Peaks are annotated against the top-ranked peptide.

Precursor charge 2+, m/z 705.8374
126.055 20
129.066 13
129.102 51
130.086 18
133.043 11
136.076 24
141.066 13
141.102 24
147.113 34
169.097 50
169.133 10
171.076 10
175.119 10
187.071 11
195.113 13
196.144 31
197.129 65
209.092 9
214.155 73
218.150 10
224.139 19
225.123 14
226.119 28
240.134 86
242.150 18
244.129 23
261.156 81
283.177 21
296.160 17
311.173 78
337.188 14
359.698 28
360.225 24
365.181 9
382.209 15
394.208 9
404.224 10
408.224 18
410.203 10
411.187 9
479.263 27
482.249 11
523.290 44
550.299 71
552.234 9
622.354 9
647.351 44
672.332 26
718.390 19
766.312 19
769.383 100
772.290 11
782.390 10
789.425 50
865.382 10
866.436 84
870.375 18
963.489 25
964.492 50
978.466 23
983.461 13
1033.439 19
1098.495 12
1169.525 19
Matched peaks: {"129.102": "y1-H2O", "130.086": "y1-NH3", "133.043": "imm. C(cam)", "136.076": "imm. Y", "147.113": "y1", "214.155": "a2", "224.139": "b2-H2O", "225.123": "b2-NH3", "242.150": "b2", "244.129": "y2-NH3", "261.156": "y2", "296.160": "b3-NH3", "360.225": "y3", "410.203": "b4-H2O", "411.187": "b4-NH3", "523.290": "y4", "622.354": "y5", "772.290": "b7-NH3", "782.390": "y6", "870.375": "b8-H2O", "983.461": "y8", "1033.439": "b9-H2O", "1098.495": "y9", "1169.525": "y10"}
ID: QLADSNC(+57.02)VYVNK
Match confidence: firm, 99%
PTMs: carbamidomethylation on C7
Molecular formula: C59H95N17O21S
Calculated monoisotopic mass: 1409.6609 Da
Error: -0.5 ppm
Intensity explained: 33%
Bond coverage: 9 of 11
Measured neutral mass: 1409.660 Da

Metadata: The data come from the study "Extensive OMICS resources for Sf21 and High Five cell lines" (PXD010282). The study's record names Spodoptera frugiperda and Trichoplusia ni. Conditions of this sample: strain: Sf21; material: cells; extract: tryptic peptides, high pH reversed-phase prefractionated; method: MaxQuant Andromeda peak list, HCD FTMS. The enzyme used for digestion was trypsin. Peaks come from MaxQuant's processed lists, in which most multiply charged fragments are given as 1+.